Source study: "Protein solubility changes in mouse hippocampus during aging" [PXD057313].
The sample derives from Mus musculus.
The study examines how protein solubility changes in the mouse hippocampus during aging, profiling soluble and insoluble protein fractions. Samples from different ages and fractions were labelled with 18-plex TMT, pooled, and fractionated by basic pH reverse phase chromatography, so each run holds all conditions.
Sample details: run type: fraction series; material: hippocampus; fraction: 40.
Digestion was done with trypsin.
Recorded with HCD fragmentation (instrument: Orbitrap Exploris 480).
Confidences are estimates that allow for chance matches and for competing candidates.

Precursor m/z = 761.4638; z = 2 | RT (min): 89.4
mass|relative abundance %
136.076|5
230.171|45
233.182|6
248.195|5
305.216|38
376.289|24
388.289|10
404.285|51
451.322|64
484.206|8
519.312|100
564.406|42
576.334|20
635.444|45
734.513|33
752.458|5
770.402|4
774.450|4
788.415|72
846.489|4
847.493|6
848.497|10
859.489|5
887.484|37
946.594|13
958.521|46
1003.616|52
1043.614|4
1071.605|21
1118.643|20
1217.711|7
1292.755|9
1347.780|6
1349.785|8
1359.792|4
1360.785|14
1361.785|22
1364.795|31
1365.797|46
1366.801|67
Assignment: [+304.2071]-VDGPDVALK[+304.2071], 0.99
Mods: a TMTpro tag on the N-terminus and a TMTpro tag on K9 | Molecular formula: C56[13C]14H118N12[15N]4O20 | Calculated mass: 1520.9059 Da | Precursor mass error: +4.7 ppm | Matched intensity: 69% | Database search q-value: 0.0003 | Source protein: Protein transport protein Sec31A (Sec31a, Q3UPL0) | Location: 510-518 | Taxon: Mus musculus | Measured neutral mass: 1520.913 Da
Labelled peaks:
y1	451.32
y2	564.41
y3	635.44
y4	734.51
y6	946.59
y7	1003.62
y8	1118.64
b1	404.29
b2	519.31
b3	576.33
b5	788.42
b6	887.48
b7	958.52
b8	1071.61
b5-H2O	770.40
a1	376.29
a6	859.49
a8	1043.61
precursor-H2O++	752.46
whole tag	305.22